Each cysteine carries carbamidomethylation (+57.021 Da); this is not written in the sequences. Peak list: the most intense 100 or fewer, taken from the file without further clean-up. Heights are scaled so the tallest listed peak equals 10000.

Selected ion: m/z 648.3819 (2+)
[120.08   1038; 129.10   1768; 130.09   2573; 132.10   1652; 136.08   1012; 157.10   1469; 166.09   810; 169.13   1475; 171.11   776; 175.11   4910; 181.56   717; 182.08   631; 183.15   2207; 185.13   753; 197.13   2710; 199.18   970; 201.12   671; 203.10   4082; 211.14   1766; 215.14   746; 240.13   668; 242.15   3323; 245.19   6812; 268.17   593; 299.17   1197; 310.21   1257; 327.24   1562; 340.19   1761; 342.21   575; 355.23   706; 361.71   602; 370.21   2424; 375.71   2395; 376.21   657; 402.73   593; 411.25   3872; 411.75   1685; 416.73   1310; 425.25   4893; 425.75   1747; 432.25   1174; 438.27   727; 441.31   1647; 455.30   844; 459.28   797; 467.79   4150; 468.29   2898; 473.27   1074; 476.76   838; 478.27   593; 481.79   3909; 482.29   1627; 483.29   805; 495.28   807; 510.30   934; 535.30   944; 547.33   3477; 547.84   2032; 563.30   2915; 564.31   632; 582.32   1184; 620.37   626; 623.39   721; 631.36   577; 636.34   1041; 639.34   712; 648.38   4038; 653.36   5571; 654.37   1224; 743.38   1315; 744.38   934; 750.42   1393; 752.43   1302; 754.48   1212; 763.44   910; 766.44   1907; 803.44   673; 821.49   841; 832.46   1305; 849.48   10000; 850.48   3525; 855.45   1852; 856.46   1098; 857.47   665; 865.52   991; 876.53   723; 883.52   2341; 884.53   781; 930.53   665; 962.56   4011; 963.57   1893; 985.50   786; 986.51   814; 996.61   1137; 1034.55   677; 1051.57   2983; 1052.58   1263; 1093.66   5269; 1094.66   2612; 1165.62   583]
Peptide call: TTPLEKNAPVLL (99%)
PTMs: none; Explained intensity: 36%; Bond coverage: 8 of 11; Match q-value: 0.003; From protein: Glucose-6-phosphate isomerase (GPI, P06744); Protein positions: 309-320; Protein's organism: Homo sapiens
Labelled peaks:
245.19	y2
653.36	internal PLEKNA
1093.66	y10
175.11	a2
203.10	b2
648.38	prec^2
547.33	y10^2
1051.57	b10
1094.66	y10 isotope
883.52	y8
547.84	y10^2 isotope
855.45	b8
340.19	internal PLE
132.10	y1
441.31	y4
1052.58	b10 isotope
310.21	internal PVL
654.37	internal PLEKNA isotope
754.48	y7
582.32	internal PLEKN
996.61	y9
856.46	b8 isotope
865.52	y8-H2O
476.76	b9^2
884.53	y8 isotope
1034.55	b10-NH3
857.47	b8 2nd isotope
268.17	internal APV

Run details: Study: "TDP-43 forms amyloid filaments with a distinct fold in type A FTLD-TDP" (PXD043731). Species: Homo sapiens. Digestion enzyme: chymotrypsin. The measurements used Orbitrap Eclipse as the mass spectrometer and HCD for fragmentation.